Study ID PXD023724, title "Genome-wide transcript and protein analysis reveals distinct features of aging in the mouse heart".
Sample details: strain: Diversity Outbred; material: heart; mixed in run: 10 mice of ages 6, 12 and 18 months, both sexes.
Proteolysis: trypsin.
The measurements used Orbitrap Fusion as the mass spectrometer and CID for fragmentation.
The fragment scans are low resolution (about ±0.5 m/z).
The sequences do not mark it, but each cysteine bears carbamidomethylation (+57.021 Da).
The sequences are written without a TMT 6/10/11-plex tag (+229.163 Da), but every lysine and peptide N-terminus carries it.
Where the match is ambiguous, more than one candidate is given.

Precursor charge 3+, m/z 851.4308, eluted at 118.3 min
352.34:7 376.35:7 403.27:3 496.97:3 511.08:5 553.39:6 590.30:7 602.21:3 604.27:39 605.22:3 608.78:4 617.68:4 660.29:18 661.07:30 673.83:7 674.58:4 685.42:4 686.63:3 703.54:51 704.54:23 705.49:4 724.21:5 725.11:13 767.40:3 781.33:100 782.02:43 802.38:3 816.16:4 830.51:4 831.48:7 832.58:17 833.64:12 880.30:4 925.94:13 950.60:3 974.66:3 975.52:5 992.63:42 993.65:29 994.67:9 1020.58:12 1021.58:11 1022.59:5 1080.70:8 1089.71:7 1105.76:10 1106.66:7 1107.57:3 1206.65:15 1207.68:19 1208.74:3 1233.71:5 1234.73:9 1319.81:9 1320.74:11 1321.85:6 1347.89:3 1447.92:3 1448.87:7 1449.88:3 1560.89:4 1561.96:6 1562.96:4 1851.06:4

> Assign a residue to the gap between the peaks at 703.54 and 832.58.
The distance between the peaks is 129.04, which fits the residue mass of glutamate (E), 129.04.

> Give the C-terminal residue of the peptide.
K (lysine).

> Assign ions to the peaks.
352.34 (y4^2) | 376.35 (y1) | 496.97 (y6^2) | 553.39 (y7^2) | 604.27 (b9^2) | 660.29 (b10^2) | 673.83 (y9^2) | 685.42 (y4-H2O) | 703.54 (y4) | 704.54 (y4 M+1) | 781.33 (b12^2) | 832.58 (y5) | 975.52 (y6-NH3) | 992.63 (y6) | 993.65 (y6 M+1) | 1020.58 (b8) | 1105.76 (y7 or y17^2) | 1206.65 (b9) | 1233.71 (y8) | 1319.81 (b10) | 1447.92 (b11) | 1560.89 (b12)

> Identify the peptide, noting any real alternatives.
IGGSEEM[+15.9949]AWLQICEPTEK
Assignment confidence: very high, 99%

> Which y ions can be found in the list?
y1, y4, y5, y6, y7, y8 and y9.